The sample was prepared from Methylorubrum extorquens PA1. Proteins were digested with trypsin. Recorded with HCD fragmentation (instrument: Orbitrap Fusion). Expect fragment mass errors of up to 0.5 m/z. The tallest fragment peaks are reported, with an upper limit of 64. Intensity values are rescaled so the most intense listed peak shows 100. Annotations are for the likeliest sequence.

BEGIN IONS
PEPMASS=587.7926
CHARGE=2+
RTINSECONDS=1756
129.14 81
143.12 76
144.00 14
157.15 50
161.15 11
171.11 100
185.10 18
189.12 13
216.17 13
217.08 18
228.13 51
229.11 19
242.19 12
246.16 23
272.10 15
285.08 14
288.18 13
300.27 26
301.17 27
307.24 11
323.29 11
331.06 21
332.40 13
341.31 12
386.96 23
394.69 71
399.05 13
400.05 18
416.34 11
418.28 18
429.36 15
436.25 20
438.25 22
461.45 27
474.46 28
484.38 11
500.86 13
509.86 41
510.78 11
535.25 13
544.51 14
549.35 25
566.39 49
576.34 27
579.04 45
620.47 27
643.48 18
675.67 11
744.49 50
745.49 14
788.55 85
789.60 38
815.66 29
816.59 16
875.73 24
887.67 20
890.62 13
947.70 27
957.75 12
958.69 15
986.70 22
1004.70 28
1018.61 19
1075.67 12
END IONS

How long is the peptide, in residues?
A total of 11 residues.

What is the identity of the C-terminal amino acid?
The residue is lysine (K).

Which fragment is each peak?
307.24 -> y2 | 436.25 -> y3 | 549.35 -> y4 | 620.47 -> y5 | 788.55 -> y7 | 394.69 -> y7++ | 875.73 -> y8 | 1004.70 -> y9 | 1075.67 -> y10 | 171.11 -> b2 | 300.27 -> b3 | 484.38 -> b5 | 129.14 -> y1-H2O | 418.28 -> y3-H2O | 143.12 -> a2 | 579.04 -> parent-H2O++ | 789.60 -> y7 iso1

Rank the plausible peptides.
{"VAESPAAIEC[+57.0215]K": "99%"}

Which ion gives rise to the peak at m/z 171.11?
At m/z 171.11 the ion is b2, which denotes the first 2 residues (VA), charge 1+.

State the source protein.
Uncharacterized protein (TK0001_3557, A0A1P8QUE8), residues 119 to 129 (not unique: other genes encoding it, 1).

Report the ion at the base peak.
m/z 171.11 corresponds to b2, i.e. the first 2 residues (VA), charge 1+.

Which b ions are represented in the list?
b2, b3 and b5.